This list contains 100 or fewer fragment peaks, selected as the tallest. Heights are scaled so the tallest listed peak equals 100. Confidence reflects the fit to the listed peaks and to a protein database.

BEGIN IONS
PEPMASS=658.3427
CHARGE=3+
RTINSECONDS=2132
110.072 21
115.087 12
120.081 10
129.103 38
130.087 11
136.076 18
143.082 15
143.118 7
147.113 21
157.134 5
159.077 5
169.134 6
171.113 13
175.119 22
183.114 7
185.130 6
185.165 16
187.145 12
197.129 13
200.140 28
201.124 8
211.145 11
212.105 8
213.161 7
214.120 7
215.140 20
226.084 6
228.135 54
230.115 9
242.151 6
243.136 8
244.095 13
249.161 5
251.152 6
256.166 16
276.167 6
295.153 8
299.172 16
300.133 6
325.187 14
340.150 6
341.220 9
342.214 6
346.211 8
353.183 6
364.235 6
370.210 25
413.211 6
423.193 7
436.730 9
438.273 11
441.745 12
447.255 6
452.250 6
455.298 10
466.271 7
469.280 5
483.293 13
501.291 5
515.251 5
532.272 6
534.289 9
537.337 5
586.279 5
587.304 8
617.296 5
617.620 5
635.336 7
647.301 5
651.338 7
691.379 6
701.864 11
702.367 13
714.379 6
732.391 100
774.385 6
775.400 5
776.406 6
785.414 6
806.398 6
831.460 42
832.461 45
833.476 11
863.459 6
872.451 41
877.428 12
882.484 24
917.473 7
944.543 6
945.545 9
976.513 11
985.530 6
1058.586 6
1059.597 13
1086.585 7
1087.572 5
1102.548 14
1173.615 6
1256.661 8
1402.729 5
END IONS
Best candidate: QDITITGASTLPKDEVER (fairly high)
Formula: C83H141N23O32
Calculated monoisotopic mass: 1972.0113 Da
Bonds covered: 11 of 17
Observed mass: 1972.006 Da
Assignments: y1 +R 175.119, y4 +EVE 532.272, y5 +D 647.301, y6 +K 775.400, y7 +P 872.451, y7^2+ 436.730, y8 +L 985.530, y9 +T 1086.585, y10 +S 1173.615, y10^2+ 587.304, y12^2+ +GA 651.338, y13 +T 1402.729, y13^2+ 701.864, b2 +QD 244.095, y4-17 515.251, b2-18 226.084, b3-17 340.150, y13^2+ iso1 702.367

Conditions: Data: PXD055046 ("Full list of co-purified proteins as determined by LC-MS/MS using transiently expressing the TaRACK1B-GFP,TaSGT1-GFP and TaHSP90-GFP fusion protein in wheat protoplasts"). Sample species: Triticum aestivum. The sample: material: protoplasts; genotype: transient expression of TaSGT1-GFP; treatment: bait TaSGT1-GFP; time: 16 h after transfection; extract: immunoprecipitation eluate. Digestion enzyme: trypsin. Fragmentation | HCD.